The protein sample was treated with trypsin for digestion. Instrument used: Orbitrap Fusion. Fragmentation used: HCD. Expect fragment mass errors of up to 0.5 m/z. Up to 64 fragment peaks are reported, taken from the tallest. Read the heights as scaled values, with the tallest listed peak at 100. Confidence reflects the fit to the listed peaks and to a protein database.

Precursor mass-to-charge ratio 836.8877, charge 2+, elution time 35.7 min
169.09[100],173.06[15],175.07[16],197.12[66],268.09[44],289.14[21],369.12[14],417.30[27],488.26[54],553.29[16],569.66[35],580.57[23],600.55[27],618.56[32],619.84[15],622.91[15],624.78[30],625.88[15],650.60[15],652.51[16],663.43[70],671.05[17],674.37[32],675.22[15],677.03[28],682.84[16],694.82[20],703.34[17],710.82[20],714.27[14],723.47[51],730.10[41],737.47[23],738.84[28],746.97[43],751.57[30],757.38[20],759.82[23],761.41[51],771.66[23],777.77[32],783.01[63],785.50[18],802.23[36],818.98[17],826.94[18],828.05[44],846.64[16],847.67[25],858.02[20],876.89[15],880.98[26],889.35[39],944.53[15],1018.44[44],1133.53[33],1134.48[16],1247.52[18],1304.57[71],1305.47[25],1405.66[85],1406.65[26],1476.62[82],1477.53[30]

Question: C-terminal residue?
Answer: R, arginine.

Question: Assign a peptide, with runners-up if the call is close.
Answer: PVATGNDEQSWAQNR (99%)

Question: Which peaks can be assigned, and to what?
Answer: 169.09 a2 | 175.07 y1 | 197.12 b2 | 268.09 b3 | 289.14 y2 | 369.12 b4 | 417.30 y3 | 488.26 y4 | 674.37 y5 | 675.22 y5 iso1 | 703.34 y12++ | 738.84 y13++ | 761.41 y6 | 828.05 parent-H2O++ | 889.35 y7 | 1018.44 y8 | 1133.53 y9 | 1134.48 y9 iso1 | 1247.52 y10 | 1304.57 y11 | 1305.47 y11 iso1 | 1405.66 y12 | 1406.65 y12 iso1 | 1476.62 y13 | 1477.53 y13 iso1

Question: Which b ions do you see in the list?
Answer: b2, b3 and b4.

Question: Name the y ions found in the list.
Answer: y1, y2, y3, y4, y5, y6, y7, y8, y9, y10, y11, y12 and y13.

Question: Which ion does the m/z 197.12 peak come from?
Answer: The peak at m/z 197.12 is assigned to b2, which represents the first 2 residues (PV), charge 1+.

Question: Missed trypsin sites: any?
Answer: Zero.